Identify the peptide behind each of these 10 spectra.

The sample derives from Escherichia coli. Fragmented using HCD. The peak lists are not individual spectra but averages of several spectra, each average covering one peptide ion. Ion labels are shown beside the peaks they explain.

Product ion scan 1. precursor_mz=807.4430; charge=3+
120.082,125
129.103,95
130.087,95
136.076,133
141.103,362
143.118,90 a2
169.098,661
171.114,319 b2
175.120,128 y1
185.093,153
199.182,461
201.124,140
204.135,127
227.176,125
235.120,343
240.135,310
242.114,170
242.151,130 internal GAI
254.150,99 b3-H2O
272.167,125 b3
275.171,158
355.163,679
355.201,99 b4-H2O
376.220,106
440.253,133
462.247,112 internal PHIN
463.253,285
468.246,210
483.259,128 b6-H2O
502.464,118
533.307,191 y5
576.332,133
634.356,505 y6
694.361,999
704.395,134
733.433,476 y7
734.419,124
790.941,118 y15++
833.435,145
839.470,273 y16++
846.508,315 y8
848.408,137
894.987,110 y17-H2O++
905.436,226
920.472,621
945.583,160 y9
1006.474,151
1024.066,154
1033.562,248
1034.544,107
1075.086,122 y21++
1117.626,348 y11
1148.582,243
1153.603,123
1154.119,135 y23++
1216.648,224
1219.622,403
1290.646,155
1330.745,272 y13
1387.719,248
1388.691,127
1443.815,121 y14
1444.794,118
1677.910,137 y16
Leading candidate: IGTTGAIQ[+0.9840]PHINVGDVLVTTASVR, secure
Modified residues: deamidation on Q8
Theoretical neutral mass: 2419.3071 Da
Source protein: Uridine phosphorylase (udp, P12758)

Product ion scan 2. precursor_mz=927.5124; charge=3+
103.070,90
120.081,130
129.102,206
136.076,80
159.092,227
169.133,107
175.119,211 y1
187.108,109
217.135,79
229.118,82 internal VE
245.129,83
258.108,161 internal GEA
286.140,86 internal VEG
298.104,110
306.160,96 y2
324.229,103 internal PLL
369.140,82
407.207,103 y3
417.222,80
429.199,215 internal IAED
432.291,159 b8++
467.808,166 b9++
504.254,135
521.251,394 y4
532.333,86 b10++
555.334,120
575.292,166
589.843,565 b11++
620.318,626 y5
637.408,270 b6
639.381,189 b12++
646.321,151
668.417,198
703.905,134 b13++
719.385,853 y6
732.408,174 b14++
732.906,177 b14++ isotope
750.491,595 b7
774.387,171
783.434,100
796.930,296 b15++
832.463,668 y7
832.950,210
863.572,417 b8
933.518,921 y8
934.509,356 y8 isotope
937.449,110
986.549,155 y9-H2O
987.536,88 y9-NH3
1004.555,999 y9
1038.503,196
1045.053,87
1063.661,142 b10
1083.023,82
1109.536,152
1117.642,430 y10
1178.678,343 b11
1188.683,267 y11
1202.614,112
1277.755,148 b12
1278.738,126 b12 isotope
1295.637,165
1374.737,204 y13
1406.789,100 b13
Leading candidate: [+57.0215]-AGKPLLIIAEDVEGEALATLVVNTMR, probable; or AGK[+57.0215]PLLIIAEDVEGEALATLVVNTMR, outside chance
These differ only in where the modification sits.
Modified residues: carbamidomethylation on the N-terminus
Theoretical neutral mass: 2779.5154 Da
Source protein: Chaperonin GroEL (groEL, P0A6F5)

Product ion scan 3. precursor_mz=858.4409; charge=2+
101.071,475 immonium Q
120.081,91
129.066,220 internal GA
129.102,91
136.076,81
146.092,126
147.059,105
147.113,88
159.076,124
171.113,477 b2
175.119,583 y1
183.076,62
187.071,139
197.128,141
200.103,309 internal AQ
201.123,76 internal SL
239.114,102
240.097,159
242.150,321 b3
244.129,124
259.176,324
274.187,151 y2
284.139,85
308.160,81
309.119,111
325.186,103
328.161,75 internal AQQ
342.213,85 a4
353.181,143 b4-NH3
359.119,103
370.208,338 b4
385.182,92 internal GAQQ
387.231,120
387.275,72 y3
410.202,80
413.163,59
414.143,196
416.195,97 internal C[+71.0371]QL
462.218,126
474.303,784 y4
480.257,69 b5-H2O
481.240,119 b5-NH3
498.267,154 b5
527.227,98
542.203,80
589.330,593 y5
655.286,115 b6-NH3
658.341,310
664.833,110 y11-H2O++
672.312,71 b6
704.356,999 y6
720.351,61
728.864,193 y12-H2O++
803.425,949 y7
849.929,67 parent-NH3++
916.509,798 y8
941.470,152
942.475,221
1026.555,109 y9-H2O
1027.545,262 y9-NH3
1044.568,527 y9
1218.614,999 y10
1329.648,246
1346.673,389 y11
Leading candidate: LGAQQC[+71.0371]QLVDDSLVR, secure
Modified residues: propionamide on C6
Theoretical neutral mass: 1714.8672 Da
Source protein: CTP synthase (pyrG, P0A7E5)

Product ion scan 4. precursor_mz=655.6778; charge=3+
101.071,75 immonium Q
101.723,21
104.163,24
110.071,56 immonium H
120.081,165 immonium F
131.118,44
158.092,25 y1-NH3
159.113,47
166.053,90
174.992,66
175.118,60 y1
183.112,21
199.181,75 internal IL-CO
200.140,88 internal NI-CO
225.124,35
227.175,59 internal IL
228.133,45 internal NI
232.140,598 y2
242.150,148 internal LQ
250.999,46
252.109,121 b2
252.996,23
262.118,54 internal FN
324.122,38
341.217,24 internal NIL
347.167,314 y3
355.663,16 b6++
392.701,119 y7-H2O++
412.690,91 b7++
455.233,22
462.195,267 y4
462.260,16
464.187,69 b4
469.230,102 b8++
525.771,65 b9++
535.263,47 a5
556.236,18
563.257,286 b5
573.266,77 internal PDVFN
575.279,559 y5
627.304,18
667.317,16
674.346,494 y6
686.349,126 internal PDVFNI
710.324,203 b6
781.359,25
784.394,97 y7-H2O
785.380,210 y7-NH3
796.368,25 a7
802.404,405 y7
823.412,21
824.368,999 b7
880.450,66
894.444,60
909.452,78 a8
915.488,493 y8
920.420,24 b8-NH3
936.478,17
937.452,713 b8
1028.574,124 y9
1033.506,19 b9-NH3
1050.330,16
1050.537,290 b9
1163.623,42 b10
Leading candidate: [+43.0058]-AHPDVFNILLQVLDDGR, secure
Modified residues: carbamylation on the N-terminus
Theoretical neutral mass: 1964.0116 Da
Source protein: Chaperone protein ClpB (clpB, P63284)

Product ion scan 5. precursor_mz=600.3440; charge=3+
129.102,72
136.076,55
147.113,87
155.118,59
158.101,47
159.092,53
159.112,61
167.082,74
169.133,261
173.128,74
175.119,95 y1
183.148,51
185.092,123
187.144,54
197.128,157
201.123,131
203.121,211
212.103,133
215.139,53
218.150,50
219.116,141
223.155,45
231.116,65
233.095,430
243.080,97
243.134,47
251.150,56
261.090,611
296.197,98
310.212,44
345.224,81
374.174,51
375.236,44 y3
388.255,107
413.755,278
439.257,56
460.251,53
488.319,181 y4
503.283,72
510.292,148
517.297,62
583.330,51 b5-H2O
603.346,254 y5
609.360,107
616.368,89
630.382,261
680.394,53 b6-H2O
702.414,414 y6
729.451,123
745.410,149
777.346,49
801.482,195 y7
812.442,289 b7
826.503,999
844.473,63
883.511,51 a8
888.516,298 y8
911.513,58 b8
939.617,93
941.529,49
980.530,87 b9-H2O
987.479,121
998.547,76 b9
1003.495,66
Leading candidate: FRVPTPNVSVVDLTVR, secure
Modified residues: none
Theoretical neutral mass: 1798.0101 Da
Source protein: Glyceraldehyde-3-phosphate dehydrogenase A (gapA, P0A9B2)

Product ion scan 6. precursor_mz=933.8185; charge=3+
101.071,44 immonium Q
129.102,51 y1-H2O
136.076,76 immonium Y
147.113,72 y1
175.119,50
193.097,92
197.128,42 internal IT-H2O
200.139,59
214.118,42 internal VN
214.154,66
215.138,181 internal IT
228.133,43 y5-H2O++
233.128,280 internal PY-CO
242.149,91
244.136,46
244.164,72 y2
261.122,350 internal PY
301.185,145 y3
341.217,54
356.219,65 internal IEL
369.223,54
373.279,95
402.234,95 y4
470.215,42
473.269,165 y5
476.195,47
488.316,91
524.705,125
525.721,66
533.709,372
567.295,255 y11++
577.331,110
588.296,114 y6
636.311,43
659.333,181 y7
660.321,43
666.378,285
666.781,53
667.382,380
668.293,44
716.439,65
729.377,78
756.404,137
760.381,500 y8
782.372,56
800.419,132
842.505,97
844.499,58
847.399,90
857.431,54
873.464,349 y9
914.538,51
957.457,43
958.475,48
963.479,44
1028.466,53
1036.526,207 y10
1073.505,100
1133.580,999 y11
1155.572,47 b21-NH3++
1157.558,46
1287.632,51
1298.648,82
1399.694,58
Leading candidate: AK[+68.0262]IELSSAQQTDVNLPYITADATGPK, probable
Modified residues: crotonylation on K2
Theoretical neutral mass: 2798.4338 Da
Source protein: Chaperone protein DnaK (dnaK, P0A6Y8)

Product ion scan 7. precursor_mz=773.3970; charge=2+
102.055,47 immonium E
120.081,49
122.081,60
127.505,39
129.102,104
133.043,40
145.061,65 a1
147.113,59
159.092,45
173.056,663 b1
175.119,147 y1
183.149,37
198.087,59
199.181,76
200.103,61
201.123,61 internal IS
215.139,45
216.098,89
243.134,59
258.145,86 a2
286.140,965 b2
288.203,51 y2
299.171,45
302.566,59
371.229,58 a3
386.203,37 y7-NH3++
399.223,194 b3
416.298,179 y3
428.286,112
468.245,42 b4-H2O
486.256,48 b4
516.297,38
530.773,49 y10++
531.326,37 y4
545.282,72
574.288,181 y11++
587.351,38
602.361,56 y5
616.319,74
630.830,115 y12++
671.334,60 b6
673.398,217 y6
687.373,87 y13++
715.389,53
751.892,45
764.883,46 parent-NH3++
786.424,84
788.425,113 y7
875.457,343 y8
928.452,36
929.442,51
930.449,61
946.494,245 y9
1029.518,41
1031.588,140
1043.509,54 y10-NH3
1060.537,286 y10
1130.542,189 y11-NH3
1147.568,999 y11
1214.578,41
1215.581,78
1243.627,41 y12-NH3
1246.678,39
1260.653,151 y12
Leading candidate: [+43.0058]-ELISNASDAADKLR, secure
Modified residues: carbamylation on the N-terminus
Theoretical neutral mass: 1544.7794 Da
Source protein: Chaperone protein HtpG (htpG, P0A6Z3)

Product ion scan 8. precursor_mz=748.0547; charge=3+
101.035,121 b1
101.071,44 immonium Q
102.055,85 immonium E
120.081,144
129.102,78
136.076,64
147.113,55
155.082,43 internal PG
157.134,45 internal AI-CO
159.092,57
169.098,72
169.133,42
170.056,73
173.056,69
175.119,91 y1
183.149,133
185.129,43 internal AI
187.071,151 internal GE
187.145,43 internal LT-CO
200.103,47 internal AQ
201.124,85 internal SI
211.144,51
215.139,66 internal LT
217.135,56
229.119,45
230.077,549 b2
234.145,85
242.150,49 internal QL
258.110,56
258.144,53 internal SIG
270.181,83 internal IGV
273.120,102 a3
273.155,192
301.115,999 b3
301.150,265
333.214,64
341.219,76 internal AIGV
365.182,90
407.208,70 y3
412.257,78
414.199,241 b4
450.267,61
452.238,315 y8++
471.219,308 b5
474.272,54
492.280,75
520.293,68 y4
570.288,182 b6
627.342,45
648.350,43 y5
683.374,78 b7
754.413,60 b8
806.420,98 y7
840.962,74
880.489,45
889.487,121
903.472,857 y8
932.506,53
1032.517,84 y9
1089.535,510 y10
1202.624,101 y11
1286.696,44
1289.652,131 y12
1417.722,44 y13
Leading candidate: [+43.0058]-GEAIGVIAAQSIGEPGTQLTMR, secure
Modified residues: carbamylation on the N-terminus
Theoretical neutral mass: 2241.1423 Da
Source protein: DNA-directed RNA polymerase subunit beta' (rpoC, P0A8T7)

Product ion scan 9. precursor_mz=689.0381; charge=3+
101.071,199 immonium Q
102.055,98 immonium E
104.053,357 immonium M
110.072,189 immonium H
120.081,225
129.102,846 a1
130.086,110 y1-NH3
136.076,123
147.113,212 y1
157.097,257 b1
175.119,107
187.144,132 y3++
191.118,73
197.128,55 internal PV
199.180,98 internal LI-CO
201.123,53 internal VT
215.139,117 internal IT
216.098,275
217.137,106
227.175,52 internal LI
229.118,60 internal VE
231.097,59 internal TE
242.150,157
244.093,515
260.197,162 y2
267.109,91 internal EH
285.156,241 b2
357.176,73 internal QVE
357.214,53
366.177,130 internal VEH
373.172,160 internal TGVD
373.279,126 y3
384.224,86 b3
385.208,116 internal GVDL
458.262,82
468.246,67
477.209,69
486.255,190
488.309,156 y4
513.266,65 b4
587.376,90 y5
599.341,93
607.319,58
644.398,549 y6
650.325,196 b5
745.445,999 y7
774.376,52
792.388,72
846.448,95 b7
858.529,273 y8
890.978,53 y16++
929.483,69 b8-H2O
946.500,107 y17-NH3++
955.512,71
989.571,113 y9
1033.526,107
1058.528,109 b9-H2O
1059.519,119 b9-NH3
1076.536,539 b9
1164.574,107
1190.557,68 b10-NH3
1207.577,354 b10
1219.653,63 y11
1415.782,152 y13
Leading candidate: [+43.0058]-IQVEHPVTEMITGVDLIK, secure
Modified residues: carbamylation on the N-terminus
Theoretical neutral mass: 2064.0925 Da
Source protein: Biotin carboxylase (accC, P24182)

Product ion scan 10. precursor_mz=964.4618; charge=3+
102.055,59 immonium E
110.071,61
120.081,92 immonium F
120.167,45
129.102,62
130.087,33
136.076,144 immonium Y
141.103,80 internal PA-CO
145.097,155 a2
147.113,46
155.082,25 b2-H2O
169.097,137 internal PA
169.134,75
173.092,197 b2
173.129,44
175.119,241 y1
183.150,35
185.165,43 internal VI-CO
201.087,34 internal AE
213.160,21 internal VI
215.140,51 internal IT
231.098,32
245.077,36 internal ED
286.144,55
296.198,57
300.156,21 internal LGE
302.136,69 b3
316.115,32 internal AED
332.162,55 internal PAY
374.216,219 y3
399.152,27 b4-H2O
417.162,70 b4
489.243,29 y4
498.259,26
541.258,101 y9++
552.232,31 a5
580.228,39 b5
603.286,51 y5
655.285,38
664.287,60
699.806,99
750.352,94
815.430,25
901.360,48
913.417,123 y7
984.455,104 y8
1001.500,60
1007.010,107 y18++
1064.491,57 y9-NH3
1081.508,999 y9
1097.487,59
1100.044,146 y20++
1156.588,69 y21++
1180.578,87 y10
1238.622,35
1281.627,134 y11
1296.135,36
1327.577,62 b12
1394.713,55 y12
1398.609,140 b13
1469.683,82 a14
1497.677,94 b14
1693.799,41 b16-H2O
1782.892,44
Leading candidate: TAEDYLGEPVTEAVITVPAYFNDAQR, carrying a sodium ion in place of a proton (+21.982 Da) at an undetermined site, secure
Source protein: Chaperone protein DnaK (dnaK, P0A6Y8)